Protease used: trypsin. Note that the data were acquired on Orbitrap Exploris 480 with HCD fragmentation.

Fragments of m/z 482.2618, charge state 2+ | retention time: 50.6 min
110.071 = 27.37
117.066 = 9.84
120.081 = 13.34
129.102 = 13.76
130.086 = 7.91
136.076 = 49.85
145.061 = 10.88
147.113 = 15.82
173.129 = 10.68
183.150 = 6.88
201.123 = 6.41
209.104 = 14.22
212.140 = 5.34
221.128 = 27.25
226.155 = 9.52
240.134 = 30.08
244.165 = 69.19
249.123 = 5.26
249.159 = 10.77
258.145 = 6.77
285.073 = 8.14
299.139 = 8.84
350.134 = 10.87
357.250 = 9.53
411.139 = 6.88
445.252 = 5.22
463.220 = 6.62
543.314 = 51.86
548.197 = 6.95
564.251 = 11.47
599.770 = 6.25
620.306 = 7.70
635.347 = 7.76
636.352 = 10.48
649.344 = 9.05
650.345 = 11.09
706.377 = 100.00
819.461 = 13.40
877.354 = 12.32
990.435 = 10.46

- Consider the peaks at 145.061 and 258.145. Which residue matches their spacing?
  A gap of 113.084 fits leucine or isoleucine (L/I), residue mass 113.084.

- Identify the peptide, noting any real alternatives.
    GSIYGELPK | secure

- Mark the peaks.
  117.066: a2; 129.102: y1-H2O; 130.086: y1-NH3; 136.076: immonium Y; 145.061: b2; 147.113: y1; 173.129: internal SI-CO; 201.123: internal SI; 226.155: y2-H2O; 240.134: b3-H2O; 244.165: y2; 258.145: b3; 350.134: internal YGE; 357.250: y3; 463.220: internal IYGE; 543.314: y5; 706.377: y6; 819.461: y7